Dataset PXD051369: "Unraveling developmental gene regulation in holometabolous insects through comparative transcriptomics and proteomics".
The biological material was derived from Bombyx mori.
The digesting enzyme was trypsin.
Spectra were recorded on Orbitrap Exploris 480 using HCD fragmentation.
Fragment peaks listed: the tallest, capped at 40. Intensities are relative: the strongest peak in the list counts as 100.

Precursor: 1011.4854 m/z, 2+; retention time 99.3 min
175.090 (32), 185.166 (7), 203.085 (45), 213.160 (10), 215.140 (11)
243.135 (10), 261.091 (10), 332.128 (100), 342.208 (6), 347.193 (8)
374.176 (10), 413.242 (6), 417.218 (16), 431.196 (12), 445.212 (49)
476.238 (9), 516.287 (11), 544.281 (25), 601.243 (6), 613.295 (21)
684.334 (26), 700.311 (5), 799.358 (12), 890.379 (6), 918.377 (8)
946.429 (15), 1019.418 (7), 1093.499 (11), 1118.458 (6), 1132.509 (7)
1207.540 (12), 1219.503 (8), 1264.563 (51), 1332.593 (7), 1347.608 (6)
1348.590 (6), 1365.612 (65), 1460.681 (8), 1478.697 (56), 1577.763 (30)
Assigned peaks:
m/z 175.09: a2
m/z 185.17: int. IV-28
m/z 203.09: b2
m/z 213.16: int. IV
m/z 215.14: int. LT
m/z 243.14: int. EI
m/z 261.09: int. ME
m/z 332.13: b3
m/z 347.19: y3
m/z 374.18: int. MEI
m/z 417.22: a4
m/z 445.21: b4
m/z 476.24: y4
m/z 516.29: a5
m/z 544.28: b5
m/z 613.30: y5
m/z 684.33: y6
m/z 799.36: y7
m/z 946.43: y8
m/z 1093.50: y9
m/z 1207.54: y10
m/z 1264.56: y11
m/z 1347.61: y12-18
m/z 1348.59: y12-17
m/z 1365.61: y12
m/z 1460.68: y13-18
m/z 1478.70: y13
m/z 1577.76: y14
Putative IDs:
- AMEIVLTGNFFDAHEAEK	confident, 99%
Elemental formula: C90H136N22O29S
Calculated monoisotopic mass: 2020.9564 Da
Precursor error: -0.1 ppm
Intensity explained: 89%
Backbone bonds with an ion: 14 of 17
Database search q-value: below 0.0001